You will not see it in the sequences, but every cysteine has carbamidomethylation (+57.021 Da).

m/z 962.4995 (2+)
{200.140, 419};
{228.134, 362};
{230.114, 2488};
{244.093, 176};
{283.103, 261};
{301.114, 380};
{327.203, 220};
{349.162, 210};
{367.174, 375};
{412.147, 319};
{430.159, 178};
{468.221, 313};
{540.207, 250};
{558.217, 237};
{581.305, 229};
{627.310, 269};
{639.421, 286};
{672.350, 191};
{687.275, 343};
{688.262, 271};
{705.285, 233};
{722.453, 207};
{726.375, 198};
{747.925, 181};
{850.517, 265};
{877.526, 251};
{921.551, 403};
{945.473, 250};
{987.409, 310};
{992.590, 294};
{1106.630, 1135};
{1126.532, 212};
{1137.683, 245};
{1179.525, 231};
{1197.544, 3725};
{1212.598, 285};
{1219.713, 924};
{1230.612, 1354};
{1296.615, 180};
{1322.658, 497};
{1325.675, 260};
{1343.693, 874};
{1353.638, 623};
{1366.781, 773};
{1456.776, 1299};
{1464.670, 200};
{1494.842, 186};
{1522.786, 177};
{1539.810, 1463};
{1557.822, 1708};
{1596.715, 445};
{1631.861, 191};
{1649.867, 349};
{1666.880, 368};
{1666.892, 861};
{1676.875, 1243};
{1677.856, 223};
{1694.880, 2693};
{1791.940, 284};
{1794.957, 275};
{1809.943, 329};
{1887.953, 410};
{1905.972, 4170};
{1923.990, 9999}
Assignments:
1106.630: y10
1219.713: y11 +I
1366.781: y12 +F
1494.842: y13 +Q
747.925: y13²⁺
1794.957: y16 +GNE
301.114: b3 +EGN
430.159: b4 +E
558.217: b5 +Q
705.285: b6 +F
283.103: b3-H2O
412.147: b4-H2O
540.207: b5-H2O
687.275: b6-H2O
688.262: b6-NH3
987.409: b9-NH3
1923.990: prec
Leading candidate: EGNEQFIDAANIIKHPK, probability 0.90
Mods: none | Elemental formula: C85H134N24O27 | Calculated mass: 1922.9850 Da | Intensity explained: 33% | Bonds covered: 6 of 16 | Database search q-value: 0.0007 | Source protein: trypsin (Try10, Q792Z1) | Residues: 82-98 | Protein's organism: Mus musculus | Order not shown by the fragments: G2-N3, D8-K17

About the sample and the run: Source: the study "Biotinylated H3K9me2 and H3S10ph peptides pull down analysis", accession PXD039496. The sample material stems from Mus musculus. Sample conditions: strain: EGFP-SSC cell line; material: spermatogonial stem cell lysate; time: 48 h differentiation co-culture; extract: biotin-streptavidin peptide pull-down, on-bead digest. Digestion of the proteins employed trypsin. Data acquired on Orbitrap Fusion Lumos. The software merged each recognised isotope cluster into one peak at charge 1.